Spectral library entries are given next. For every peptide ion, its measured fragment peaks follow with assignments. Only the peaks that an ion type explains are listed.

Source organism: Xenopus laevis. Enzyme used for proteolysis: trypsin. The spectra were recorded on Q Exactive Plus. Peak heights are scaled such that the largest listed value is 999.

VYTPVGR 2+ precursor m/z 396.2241
<peaks>
70.0657: 105 imm. P
72.0813: 999 imm. V
74.0603: 22 imm. T
136.0753: 998 imm. Y
169.1328: 65 internal-PV-CO
175.1184: 130 y1
181.0962: 41 internal-TP-H2O
197.1285: 20 internal-PV
199.1075: 23 internal-TP
214.6338: 298 y4++
215.1136: 21 y2-NH3
232.1401: 74 y2
235.1433: 839 a2
237.1230: 17 internal-YT-CO
256.1514: 103 y5-H2O++
263.1381: 320 b2
265.1177: 69 internal-YT
265.1581: 43 y5++
331.2083: 146 y3
337.6833: 171 y6-H2O++
364.1861: 44 b3
387.2176: 20 parent-H2O++
410.2483: 19 y4-H2O
411.2356: 48 y4-NH3
428.2603: 766 y4
511.2966: 24 y5-H2O
529.3072: 637 y5
674.3602: 99 y6-H2O
692.3696: 149 y6
</peaks>
Est. probability: 99%

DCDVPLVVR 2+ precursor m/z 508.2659
<peaks>
72.0815: 196 imm. V
86.0968: 100 imm. L/I
88.0399: 49 a1
175.1184: 125 y1
183.1485: 43 internal-PL-CO
191.0485: 190 a2
211.1439: 29 internal-PL
219.0429: 235 b2
292.1985: 95 y5++
310.2113: 31 internal-VPL
316.0594: 78 b3-H2O
334.0693: 514 b3
373.2552: 86 y3
486.3393: 96 y4
583.3920: 999 y5
682.4564: 41 y6
797.4785: 92 y7
</peaks>
Est. probability: 99%

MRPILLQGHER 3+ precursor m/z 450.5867
<peaks>
101.0717: 168 imm. Q
102.0556: 266 imm. E
110.0715: 653 imm. H
175.1189: 721 y1
288.1494: 186 b2
304.1606: 180 y2
481.2198: 170 y4-NH3
498.2397: 734 y4
583.3751: 484 a5
609.2659: 217 y5-NH3
611.3638: 999 b5
626.2965: 518 y5
696.4567: 185 a6
724.4591: 188 b6
739.3795: 183 y6
</peaks>
Est. probability: 99%

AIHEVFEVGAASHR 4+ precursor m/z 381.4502
<peaks>
110.0712: 672 imm. H
120.0806: 999 imm. F
129.0654: 170 internal-GA
129.1017: 165 internal-VG-CO
157.0961: 95 internal-VG
175.1185: 388 y1
235.6260: 97 y4++
267.1078: 136 internal-HE
271.1441: 192 y5++
299.6542: 332 y6++
312.1764: 113 y2
322.1870: 226 b3
349.1888: 61 b6++
404.7061: 114 b7-H2O++
451.2276: 419 b4
470.2445: 374 y4
522.3025: 54 a5
541.2797: 120 y5
550.2972: 222 b5
598.3031: 530 y6
697.3651: 163 b6
</peaks>
Est. probability: 99%

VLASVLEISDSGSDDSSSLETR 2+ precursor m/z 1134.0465
<peaks>
213.1590: 181 b2
276.1658: 109 y2
353.2176: 235 b4-H2O
371.2265: 88 b4
405.2090: 59 y3
452.2881: 90 b5-H2O
470.2941: 61 b5
692.3602: 61 y6
694.4156: 59 b7-H2O
712.4270: 105 b7
779.3859: 178 y7
894.4135: 200 y8
1096.4684: 107 y10
1153.4955: 89 y11
1240.5251: 401 y12
1355.5511: 260 y13
1442.5842: 999 y14
1555.6676: 310 y15
1684.6998: 305 y16
1797.7794: 430 y17
</peaks>
Est. probability: 99%